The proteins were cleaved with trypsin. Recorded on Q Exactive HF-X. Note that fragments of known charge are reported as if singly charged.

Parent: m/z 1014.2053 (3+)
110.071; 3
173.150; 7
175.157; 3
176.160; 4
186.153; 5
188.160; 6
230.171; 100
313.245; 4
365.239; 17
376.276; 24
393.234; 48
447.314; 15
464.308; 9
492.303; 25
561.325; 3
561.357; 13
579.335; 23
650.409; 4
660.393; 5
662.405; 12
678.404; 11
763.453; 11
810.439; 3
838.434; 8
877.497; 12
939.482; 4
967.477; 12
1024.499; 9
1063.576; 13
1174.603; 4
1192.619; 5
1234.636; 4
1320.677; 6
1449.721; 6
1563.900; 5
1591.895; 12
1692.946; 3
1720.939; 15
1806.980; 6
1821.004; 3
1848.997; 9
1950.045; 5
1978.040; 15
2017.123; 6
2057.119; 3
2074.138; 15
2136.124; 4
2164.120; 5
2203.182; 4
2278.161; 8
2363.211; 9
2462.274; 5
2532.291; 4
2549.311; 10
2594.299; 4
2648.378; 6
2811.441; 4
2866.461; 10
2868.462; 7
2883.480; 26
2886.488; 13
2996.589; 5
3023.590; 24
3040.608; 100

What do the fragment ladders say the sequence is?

Taking the precursor at m/z 1014.2053 with its charge of 3+, we get a neutral mass of 3039.594 Da.

Beginning at water plus a proton (19.018), read the y ions from the C-terminus:
y1 376.276: +357.258 = K(+229.16)
y2 447.314: +71.038 = A
y3 561.357: +114.043 = N
y4 662.405: +101.048 = T
y5 763.453: +101.048 = T
y6 877.497: +114.044 = N
y7 1063.576: +186.079 = W
y8 1192.619: +129.043 = E
y9 1320.677: +128.058 = Q
y10 1449.721: +129.044 = E
y11 1806.980: +357.259 = K(+229.16)
y13 2017.123: +210.143 = tentatively L/I + P, order unknown
y14 2074.138: +57.015 = G
y15 2203.182: +129.044 = E
y16 2363.211: +160.029 = C(+57.02)
y17 2462.274: +99.063 = V
y18 2549.311: +87.037 = S
y19 2648.378: +99.067 = V
MH+ minus the last y ion: 392.22 = Y with the terminal +229.16

Here is the b series, read from the N-terminus and starting from a proton (1.007):
b1 393.234: +392.227 = Y with the terminal +229.16
b2 492.303: +99.069 = V
b3 579.335: +87.032 = S
b4 678.404: +99.069 = V
b5 838.434: +160.030 = C(+57.02)
b6 967.477: +129.043 = E
b7 1024.499: +57.022 = G
b9 1234.636: +210.137 = tentatively L/I + P, order unknown
b10 1591.895: +357.259 = K(+229.16)
b11 1720.939: +129.044 = E
b12 1848.997: +128.058 = Q
b13 1978.040: +129.043 = E
b14 2164.120: +186.080 = W
b15 2278.161: +114.041 = N
b ion 2594.299: +316.138 = tentatively C(+57.02) + R, order unknown
Subtracting water and the last b ion from MH+: 428.29 = tentatively A + K(+229.16), order unknown

That gives [TMT6plex]-YVSVC[Carbamidomethyl]EG{210.137}K[TMT6plex]EQEWNTTNAK[TMT6plex]; these steps do not settle the rest.

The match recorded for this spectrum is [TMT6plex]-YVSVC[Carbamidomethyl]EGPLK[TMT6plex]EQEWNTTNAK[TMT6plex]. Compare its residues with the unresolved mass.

Gap 210.137 -> PL (210.137)
Its calculated mass is 3039.594 Da, and the precursor gives 3039.594.

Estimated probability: 99%
Interpreted peaks: intact tag at 230.171, parent at 3040.608, b1 at 393.234, b2 at 492.303, y1 at 376.276, b3 at 579.335, a1 at 365.239, b11 at 1720.939, y14 at 2074.138, y2 at 447.314, b13 at 1978.040, y3 at 561.357, y7 at 1063.576, b6 at 967.477, b10 at 1591.895, y6 at 877.497, y4 at 662.405, b4 at 678.404, y5 at 763.453, y18 at 2549.311, a2 at 464.308, y16 at 2363.211, b7 at 1024.499, b12 at 1848.997, b5 at 838.434, b15 at 2278.161, y10 at 1449.721, y19 at 2648.378, y11 at 1806.980, y9 at 1320.677, y13 at 2017.123, b4-H2O at 660.393, a13 at 1950.045, y8 at 1192.619, a10 at 1563.900, y17 at 2462.274, b14 at 2164.120, b18 at 2594.299, a4 at 650.409, a14 at 2136.124, y15 at 2203.182, y8-H2O at 1174.603, a6 at 939.482, y18-NH3 at 2532.291, b9 at 1234.636, a12 at 1821.004, a11 at 1692.946, y14-NH3 at 2057.119, a5 at 810.439, b3-H2O at 561.325